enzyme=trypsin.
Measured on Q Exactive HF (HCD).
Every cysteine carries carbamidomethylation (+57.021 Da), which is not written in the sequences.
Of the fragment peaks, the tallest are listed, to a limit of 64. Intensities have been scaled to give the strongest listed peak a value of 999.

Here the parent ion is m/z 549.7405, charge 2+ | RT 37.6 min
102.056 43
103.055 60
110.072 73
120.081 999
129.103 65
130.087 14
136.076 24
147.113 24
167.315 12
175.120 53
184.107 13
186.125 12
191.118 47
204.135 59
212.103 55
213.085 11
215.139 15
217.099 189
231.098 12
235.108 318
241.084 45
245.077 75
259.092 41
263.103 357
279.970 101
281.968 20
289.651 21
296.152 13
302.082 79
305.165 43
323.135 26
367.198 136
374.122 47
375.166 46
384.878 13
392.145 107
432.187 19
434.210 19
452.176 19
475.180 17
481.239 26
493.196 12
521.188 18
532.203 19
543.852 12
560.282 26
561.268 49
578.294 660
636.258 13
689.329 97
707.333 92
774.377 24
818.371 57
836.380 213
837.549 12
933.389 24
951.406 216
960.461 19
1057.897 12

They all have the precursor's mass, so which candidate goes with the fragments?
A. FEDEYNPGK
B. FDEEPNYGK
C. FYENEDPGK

Answer: B
Matching the b and y ions to the spectrum gives 8 for A, 12 for B and 3 for C.

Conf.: very high, 99%
Interpreted peaks:
y1: 147.113
y2: 204.135
y3: 367.198
y4: 481.239
y5: 578.294
y5++: 289.651
y6: 707.333
y7: 836.380
y8: 951.406
b2: 263.103
b3: 392.145
b4: 521.188
y1-H2O: 129.103
y1-NH3: 130.087
y2-H2O: 186.125
y5-NH3: 561.268
y6-H2O: 689.329
y7-H2O: 818.371
y8-H2O: 933.389
a2: 235.108
a4: 493.196
int PN-CO: 184.107
int PN: 212.103
int EE-CO: 231.098
int EE-H2O: 241.084
int DE: 245.077
int EE: 259.092
int DEE: 374.122
int PNY: 375.166
int PNYG: 432.187
E immonium: 102.056
F immonium: 120.081
Y immonium: 136.076